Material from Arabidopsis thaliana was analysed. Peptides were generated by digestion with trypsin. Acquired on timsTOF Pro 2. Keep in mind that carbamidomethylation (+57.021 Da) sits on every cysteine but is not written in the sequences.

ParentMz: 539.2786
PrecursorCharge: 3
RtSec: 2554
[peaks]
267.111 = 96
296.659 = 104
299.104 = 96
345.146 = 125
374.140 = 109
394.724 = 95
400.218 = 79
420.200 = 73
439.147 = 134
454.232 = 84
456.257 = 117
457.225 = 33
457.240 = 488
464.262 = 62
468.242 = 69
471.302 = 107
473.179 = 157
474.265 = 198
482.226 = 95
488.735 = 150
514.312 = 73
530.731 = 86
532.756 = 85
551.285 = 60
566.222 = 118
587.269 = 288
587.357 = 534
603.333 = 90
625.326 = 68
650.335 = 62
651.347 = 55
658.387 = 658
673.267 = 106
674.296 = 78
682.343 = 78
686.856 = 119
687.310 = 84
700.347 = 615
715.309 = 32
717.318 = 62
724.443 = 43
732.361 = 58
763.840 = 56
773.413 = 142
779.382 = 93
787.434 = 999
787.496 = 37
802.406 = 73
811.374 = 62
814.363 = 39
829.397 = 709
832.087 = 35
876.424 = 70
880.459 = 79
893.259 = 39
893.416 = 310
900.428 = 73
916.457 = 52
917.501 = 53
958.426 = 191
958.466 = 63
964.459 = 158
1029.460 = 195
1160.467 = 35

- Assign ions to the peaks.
  787.434,y7
829.397,b7
658.387,y6
700.347,b6
587.357,y5
457.240,y4-NH3
587.269,b5
474.265,y4
1029.460,b9
958.426,b8
686.856,y12++
456.257,y4-H2O
454.232,b4-H2O
682.343,b6-H2O
811.374,b7-H2O
916.457,y8
457.225,internal LN[+0.9840]DL

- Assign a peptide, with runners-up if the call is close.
  * N[+0.9840]KLN[+0.9840]DLEEALQQAK 98%

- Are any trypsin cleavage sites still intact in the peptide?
  It contains 1, located after K2.

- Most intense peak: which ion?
  The signal at m/z 787.434 corresponds to y7, namely the last 7 residues (EALQQAK), charge 1+.

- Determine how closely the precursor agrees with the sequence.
  The deviation from the calculated m/z of 539.2773 is +2.4 ppm.